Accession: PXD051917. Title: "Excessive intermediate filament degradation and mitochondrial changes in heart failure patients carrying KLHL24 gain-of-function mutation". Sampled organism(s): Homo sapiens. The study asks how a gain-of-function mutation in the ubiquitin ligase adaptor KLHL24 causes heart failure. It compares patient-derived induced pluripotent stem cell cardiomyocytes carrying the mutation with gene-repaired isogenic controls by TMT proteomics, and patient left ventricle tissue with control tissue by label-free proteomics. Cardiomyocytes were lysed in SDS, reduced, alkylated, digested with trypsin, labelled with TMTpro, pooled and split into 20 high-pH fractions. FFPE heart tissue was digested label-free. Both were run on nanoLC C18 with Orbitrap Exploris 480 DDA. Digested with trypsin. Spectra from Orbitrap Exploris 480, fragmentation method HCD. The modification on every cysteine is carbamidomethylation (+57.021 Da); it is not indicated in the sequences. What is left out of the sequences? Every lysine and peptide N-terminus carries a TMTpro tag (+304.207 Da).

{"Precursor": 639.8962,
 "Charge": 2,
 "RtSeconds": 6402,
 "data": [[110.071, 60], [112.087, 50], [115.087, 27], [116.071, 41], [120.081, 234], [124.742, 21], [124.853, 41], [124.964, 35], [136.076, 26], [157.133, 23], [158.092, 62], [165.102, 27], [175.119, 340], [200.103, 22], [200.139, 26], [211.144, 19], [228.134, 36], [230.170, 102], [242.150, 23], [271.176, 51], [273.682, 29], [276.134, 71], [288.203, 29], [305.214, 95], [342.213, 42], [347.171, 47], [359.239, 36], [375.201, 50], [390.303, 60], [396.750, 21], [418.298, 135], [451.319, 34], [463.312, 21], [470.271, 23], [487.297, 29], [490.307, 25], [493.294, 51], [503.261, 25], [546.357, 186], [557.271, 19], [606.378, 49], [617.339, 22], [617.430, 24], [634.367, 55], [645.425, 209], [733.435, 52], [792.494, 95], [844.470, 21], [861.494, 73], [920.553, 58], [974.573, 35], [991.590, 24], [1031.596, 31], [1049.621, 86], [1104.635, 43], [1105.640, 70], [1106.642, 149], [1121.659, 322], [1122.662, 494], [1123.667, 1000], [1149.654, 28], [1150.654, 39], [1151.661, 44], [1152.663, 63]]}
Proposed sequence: LQVFQALR
Assignment confidence: very strong, 99%
Close rivals: none
Molecular formula: C53[13C]7H100N14[15N]2O14; Monoisotopic mass: 1277.7780 Da; Mass error: -0.2 ppm; Bonds covered: 7 of 7; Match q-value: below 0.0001; Source protein: GDH/6PGL endoplasmic bifunctional protein (H6PD, O95479); Position in protein: 294-301; Neutral mass: 1277.778 Da
Annotated peaks: 112.09 -> Imm-R-17, 120.08 -> Imm-F, 158.09 -> y1-17, 175.12 -> y1, 271.18 -> y2-17, 288.20 -> y2, 305.21 -> tag ion, 342.21 -> y3-17, 347.17 -> int. FQA, 359.24 -> y3, 375.20 -> int. QVF, 390.30 -> a1, 418.30 -> b1, 470.27 -> y4-17, 487.30 -> y4, 503.26 -> int. QVFQ, 546.36 -> b2, 617.34 -> y5-17, 617.43 -> a3, 634.37 -> y5, 645.43 -> b3, 733.44 -> y6, 792.49 -> b4, 844.47 -> y7-17, 861.49 -> y7, 920.55 -> b5, 991.59 -> b6